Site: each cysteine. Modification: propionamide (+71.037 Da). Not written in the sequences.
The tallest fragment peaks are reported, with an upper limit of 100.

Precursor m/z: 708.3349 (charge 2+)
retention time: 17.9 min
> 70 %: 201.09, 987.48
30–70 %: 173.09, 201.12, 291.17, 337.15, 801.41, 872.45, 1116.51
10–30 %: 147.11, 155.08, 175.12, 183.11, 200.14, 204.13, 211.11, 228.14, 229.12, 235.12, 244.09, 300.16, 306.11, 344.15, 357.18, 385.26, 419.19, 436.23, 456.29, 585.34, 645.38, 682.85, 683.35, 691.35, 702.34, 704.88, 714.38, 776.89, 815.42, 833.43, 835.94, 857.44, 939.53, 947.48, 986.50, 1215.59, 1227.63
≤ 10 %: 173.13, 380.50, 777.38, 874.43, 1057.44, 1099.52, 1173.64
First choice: AEVEDASEEAPLR - almost certain, 99%
Modifications: none
Chemical formula: C58H94N16O25
Theoretical neutral mass: 1414.6576 Da
Mass error: -1.7 ppm
Protein match: Sarcalumenin (Srl, Q7TQ48)
Position in protein: 20-32
Observed mass: 1414.655 Da
Specificity: one end was not made by the enzyme
Order not shown by the fragments: A1-E2, P11-L12
Interpreted peaks:
- 201.09: b_2
- 987.48: y_9
- 1116.51: y_10
- 801.41: y_7
- 173.09: a_2
- 872.45: y_8
- 201.12: internal EV-CO
- 300.16: b_3
- 1215.59: y_11
- 175.12: y_1
- 229.12: internal EV
- 714.38: y_6
- 456.29: y_4
- 585.34: y_5
- 344.15: internal VED
- 385.26: y_3
- 211.11: internal EV-H2O

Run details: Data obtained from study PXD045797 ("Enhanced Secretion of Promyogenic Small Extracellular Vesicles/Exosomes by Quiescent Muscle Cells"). Sampled organism(s): Mus musculus. Experimental condition: strain: C2C12A2 myoblast subclone; material: small extracellular vesicles (exosomes) from culture supernatant; extract: ultracentrifugation exosome pellet, SDS-PAGE in-gel trypsin digest. The sample was digested using trypsin. The measurements used Orbitrap Exploris 240 as the mass spectrometer and HCD for fragmentation.